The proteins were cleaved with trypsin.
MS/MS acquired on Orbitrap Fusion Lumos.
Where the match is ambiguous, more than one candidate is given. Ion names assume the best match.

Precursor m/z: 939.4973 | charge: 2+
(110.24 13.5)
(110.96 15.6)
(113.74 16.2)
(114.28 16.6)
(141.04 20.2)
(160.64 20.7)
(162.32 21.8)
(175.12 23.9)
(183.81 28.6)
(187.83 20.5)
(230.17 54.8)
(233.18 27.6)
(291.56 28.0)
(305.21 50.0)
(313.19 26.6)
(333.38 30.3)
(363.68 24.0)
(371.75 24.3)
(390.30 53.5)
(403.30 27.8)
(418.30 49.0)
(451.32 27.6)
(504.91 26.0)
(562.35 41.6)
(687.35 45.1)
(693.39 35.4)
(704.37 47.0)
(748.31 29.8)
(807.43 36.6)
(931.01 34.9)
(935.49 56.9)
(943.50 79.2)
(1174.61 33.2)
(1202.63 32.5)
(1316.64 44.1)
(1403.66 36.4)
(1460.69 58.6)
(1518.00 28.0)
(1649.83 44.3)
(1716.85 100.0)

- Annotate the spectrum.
  y1+ = 175.12 | intact tag = 305.21 | a1+ = 390.30 | b1+ = 418.30 | b3+ = 562.35 | y6-NH3+ = 687.35 | b4+ = 693.39 | y6+ = 704.37 | b5+ = 807.43 | b6+ = 935.49 | y9+ = 943.50 | b9+ = 1174.61 | y12+ = 1316.64 | y13+ = 1403.66 | y14+ = 1460.69

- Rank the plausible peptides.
  [TMTpro]-LGSMNQPAAPFSPTR - 99%